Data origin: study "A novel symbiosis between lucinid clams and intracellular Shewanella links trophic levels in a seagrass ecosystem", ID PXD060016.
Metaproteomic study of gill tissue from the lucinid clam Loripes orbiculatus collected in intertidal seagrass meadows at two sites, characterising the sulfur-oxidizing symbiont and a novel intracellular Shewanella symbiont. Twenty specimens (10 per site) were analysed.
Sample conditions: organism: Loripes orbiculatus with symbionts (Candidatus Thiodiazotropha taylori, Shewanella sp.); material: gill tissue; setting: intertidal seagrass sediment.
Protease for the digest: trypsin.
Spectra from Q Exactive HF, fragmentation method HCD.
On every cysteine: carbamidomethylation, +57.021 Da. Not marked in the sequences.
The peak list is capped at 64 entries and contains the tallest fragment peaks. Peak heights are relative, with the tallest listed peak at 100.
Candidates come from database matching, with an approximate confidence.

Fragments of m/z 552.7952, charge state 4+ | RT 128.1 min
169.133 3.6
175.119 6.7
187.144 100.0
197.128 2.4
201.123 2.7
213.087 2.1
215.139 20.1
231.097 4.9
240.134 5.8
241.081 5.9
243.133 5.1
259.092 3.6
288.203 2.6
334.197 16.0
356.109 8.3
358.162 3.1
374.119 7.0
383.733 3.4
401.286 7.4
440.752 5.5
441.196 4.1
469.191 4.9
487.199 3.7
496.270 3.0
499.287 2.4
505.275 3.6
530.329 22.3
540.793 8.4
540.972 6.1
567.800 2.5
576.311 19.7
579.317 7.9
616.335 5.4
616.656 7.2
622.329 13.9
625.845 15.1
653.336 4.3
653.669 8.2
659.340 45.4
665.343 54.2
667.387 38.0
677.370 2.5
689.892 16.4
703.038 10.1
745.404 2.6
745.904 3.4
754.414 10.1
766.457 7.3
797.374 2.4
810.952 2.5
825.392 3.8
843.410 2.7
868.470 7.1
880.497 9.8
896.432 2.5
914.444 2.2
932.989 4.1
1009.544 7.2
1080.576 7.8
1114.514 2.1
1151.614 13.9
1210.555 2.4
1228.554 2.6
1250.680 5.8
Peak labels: {"175.12": "y(1)", "187.14": "a(2)", "197.13": "b(2)-H2O", "215.14": "b(2)", "231.10": "internal EE-CO", "241.08": "internal EE-H2O", "243.13": "internal LE", "259.09": "internal EE", "288.20": "y(2)", "334.20": "y(5) 2+", "356.11": "internal EED-H2O", "358.16": "internal EDL", "374.12": "internal EED", "383.73": "y(6) 2+", "401.29": "y(3)", "440.75": "y(7) 2+", "496.27": "y(8)-H2O 2+", "505.28": "y(8) 2+", "530.33": "y(4)", "540.79": "y(9) 2+", "540.97": "y(14) 3+", "567.80": "y(10)-NH3 2+", "576.31": "y(10) 2+", "579.32": "y(15) 3+", "622.33": "y(16) 3+", "625.85": "y(11) 2+", "665.34": "y(17) 3+", "667.39": "y(5)", "689.89": "y(12) 2+", "703.04": "y(18) 3+", "745.40": "y(13)-H2O 2+", "745.90": "y(13)-NH3 2+", "754.41": "y(13) 2+", "766.46": "y(6)", "810.95": "y(14) 2+", "868.47": "y(15) 2+", "880.50": "y(7)", "932.99": "y(16) 2+", "1009.54": "y(8)", "1080.58": "y(9)", "1151.61": "y(10)", "1250.68": "y(11)"}
Rank 1: TLEEDLEKVAAENVHELLR
Conf.: 99%
Not ruled out: none close
Mods: none; Precursor mass error: +3.8 ppm; Protein match: Adenylyl-sulfate reductase subunit alpha (aprA, A0A9E4N5I0); Position in protein: 531-549; Observed mass: 2207.152 Da; Stretches of unproven order: none